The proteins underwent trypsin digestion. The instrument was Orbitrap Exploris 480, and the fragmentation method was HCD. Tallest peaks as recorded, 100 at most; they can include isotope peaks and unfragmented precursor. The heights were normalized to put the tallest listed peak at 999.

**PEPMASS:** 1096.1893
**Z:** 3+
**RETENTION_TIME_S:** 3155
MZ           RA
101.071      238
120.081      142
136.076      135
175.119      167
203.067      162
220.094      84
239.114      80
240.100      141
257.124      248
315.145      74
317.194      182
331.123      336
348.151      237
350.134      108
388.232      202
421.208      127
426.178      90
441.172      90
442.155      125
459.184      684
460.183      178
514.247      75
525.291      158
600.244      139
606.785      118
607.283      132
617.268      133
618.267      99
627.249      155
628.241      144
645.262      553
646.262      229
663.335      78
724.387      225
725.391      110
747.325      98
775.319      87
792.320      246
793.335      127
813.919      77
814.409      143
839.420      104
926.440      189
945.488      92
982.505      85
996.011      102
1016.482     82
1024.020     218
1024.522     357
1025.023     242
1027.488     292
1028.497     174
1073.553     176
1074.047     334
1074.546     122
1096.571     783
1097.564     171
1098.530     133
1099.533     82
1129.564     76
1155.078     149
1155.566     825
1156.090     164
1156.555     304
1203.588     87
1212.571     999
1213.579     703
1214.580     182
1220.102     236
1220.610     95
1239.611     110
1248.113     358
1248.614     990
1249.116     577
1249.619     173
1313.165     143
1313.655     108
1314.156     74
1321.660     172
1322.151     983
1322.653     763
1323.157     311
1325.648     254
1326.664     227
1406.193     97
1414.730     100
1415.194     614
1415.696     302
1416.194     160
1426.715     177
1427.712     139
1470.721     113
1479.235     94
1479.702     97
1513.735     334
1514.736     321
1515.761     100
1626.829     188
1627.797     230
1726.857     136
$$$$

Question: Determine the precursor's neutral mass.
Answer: The value is 3285.546 Da, the product of (m/z − 1.00728) and 3.

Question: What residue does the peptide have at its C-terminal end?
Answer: The residue is arginine (R).

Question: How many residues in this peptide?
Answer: Length: 31 residues.

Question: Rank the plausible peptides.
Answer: SDQQWFGEYVGTYVLSTLGGATSDQAHAAAR (confident, 99%)

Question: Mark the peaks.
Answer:
175.119 → y1
317.194 → y3
388.232 → y4
525.291 → y5
724.387 → y7
839.420 → y8
926.440 → y9
1027.488 → y10
514.247 → y10^2
1098.530 → y11
1155.566 → y12
1212.571 → y13
606.785 → y13^2
1325.648 → y14
663.335 → y14^2
1426.715 → y15
1513.735 → y16
1626.829 → y17
813.919 → y17^2
1024.020 → y21^2
1073.553 → y22^2
1155.078 → y23^2
1248.113 → y25^2
1321.660 → y26^2
203.067 → b2
331.123 → b3
459.184 → b4
645.262 → b5
792.320 → b6
1239.611 → y25-17^2
1406.193 → y27-17^2
441.172 → b4-18
442.155 → b4-17
627.249 → b5-18
628.241 → b5-17
775.319 → b6-17
617.268 → a5
257.124 → internal QQ
315.145 → internal QW
350.134 → internal GEY
421.208 → internal YVGT
101.071 → imm(Q)
120.081 → imm(F)
136.076 → imm(Y)
460.183 → b4 M+1
607.283 → y13^2 M+1
618.267 → a5 M+1
646.262 → b5 M+1
725.391 → y7 M+1
1024.522 → y21^2 M+1
1025.023 → y21^2 M+2
1028.497 → y10 M+1
1074.047 → y22^2 M+1
1074.546 → y22^2 M+2
1099.533 → y11 M+1
1213.579 → y13 M+1
1214.580 → y13 M+2
1248.614 → y25^2 M+1
1249.116 → y25^2 M+2
1249.619 → y25^2 M+3
1427.712 → y15 M+1
1514.736 → y16 M+1

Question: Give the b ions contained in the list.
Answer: b2, b3, b4, b5 and b6.

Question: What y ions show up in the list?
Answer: y1, y3, y4, y5, y7, y8, y9, y10, y11, y12, y13, y14, y15, y16, y17, y21, y22, y23, y25 and y26.

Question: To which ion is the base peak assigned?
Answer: m/z 1212.571 is assigned as y13, that is, the last 13 residues (GGATSDQAHAAAR), charge 1+.